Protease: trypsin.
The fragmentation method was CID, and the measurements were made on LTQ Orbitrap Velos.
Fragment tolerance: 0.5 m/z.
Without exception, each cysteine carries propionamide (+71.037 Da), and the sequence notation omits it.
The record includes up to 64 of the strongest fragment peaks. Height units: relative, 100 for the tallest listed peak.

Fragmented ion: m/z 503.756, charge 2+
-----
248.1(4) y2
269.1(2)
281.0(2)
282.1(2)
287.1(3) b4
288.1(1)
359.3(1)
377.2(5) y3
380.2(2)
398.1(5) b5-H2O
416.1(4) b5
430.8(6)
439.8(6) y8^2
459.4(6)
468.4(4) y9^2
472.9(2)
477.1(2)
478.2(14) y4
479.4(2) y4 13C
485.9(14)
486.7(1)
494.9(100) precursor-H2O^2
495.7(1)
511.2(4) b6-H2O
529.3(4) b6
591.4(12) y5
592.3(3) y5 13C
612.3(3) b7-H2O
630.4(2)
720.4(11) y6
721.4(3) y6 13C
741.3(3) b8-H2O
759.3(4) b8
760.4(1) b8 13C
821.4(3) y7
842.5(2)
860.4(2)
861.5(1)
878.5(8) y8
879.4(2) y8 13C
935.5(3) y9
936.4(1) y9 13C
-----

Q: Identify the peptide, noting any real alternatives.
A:
1. AGGTELTETK - 0.99

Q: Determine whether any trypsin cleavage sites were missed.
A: No.

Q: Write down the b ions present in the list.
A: b4, b5, b6 and b8.

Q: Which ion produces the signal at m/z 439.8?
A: The peak at m/z 439.8 is y8^2: the last 8 residues (GTELTETK), charge 2+.

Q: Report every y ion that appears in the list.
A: y2, y3, y4, y5, y6, y7, y8 and y9.